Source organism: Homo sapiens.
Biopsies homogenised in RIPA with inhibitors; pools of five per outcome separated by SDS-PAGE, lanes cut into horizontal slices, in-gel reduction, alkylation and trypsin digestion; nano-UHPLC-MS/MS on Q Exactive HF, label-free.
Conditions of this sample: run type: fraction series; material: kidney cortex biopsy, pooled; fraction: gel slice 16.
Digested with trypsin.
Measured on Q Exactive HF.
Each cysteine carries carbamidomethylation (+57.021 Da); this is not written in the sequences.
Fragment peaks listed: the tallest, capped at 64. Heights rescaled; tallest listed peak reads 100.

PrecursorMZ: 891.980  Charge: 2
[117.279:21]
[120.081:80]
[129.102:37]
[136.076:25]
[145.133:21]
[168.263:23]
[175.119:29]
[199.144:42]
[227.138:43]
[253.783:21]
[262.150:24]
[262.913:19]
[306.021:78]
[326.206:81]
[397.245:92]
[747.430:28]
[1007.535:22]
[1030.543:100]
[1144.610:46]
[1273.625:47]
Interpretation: [+42.0106]-AIVAIENPADVSVISSR
Posterior probability: 85%
Molecular formula: C77H131N21O27
Explained intensity: 60%
Cleavages seen: 9 of 16
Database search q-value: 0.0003
Observed mass: 1781.945 Da
Interpreted peaks:
ion	m/z
y10	1030.543
b4	397.245
b3	326.206
y12	1273.625
y11	1144.610
b2	227.138
a2	199.144
y1	175.119
y7	747.430
y2	262.150